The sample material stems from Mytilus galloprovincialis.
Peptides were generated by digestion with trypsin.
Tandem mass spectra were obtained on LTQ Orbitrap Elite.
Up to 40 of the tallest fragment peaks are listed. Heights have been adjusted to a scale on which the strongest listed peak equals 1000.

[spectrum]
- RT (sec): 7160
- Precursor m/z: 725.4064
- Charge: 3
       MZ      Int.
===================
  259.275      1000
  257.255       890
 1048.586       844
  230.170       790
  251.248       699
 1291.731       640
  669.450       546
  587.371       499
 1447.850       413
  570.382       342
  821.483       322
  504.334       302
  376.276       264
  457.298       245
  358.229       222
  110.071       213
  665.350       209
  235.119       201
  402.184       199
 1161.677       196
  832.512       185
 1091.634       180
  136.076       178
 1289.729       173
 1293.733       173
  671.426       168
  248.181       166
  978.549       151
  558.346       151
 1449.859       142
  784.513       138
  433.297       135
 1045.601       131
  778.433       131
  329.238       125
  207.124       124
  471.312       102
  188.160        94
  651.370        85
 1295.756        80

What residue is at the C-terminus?
K, lysine.

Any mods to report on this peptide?
Yes, the peptide is modified: a TMT 6/10/11-plex tag on the N-terminus, oxidation on M12 and a TMT 6/10/11-plex tag on K15.

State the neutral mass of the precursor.
A neutral mass of 2173.197 Da follows from (m/z − 1.00728) × 3.

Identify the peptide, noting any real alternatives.
(+229.16)-VQIVYTDLQPHM(+15.99)AGK(+229.16), near certain, 99%

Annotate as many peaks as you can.
376.276 y1; 433.297 y2; 504.334 y3; 651.370 y4; 329.238 b1; 457.298 b2; 570.382 b3; 669.450 b4; 832.512 b5; 1048.586 b7; 1161.677 b8; 1289.729 b9; 587.371 y4-CH4SO; 821.483 y6-CH4SO; 110.071 imm. H; 136.076 imm. Y; 230.170 intact tag

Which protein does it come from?
D-dopachrome decarboxylase (A0A410GSX6), residues 95 to 109; the same sequence is also encoded elsewhere (other genes: 1).

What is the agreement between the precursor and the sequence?
From the calculated m/z, 725.4063, an error of +0.1 ppm follows.

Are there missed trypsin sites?
None were missed.